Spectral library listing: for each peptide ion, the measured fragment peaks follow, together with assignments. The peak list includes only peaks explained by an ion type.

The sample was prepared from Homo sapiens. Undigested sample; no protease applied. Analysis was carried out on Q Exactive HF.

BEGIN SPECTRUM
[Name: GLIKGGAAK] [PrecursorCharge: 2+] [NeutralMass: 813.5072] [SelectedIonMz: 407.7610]
129.103 / 45 y1-H2O+
130.087 / 14 y1-NH3+
143.118 / 39 a2+
147.113 / 20 y1+
171.113 / 10 b2+
186.088 / 2 int GGA
200.140 / 3 y2-H2O+
201.124 / 1 y2-NH3+
218.151 / 6 y2+
242.187 / 6 int IK
257.125 / 6 int GGAA
284.198 / 3 b3+
289.188 / 3 y3+
314.183 / 7 int KGGA
346.209 / 4 y4+
403.231 / 62 y5+
469.315 / 2 b5+
514.299 / 5 y6-NH3+
526.336 / 3 b6+
531.326 / 91 y6+
569.379 / 3 a7+
597.374 / 12 b7+
640.416 / 2 a8+
644.411 / 83 y7+
668.412 / 9 b8+
757.495 / 8 y8+
814.516 / 100 precursor+
END SPECTRUM
Probability: 99%

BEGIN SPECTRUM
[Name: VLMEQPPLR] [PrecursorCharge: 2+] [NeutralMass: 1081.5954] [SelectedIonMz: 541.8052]
102.055 / 3 imm E
104.053 / 2 imm M
175.119 / 3 y1+
185.165 / 32 a2+
213.160 / 19 b2+
261.091 / 5 int ME
389.150 / 4 int MEQ
435.730 / 3 y7++
482.310 / 41 y4+
610.369 / 17 y5+
739.412 / 32 y6+
870.453 / 100 y7+
983.538 / 9 y8+
END SPECTRUM
Probability: 99%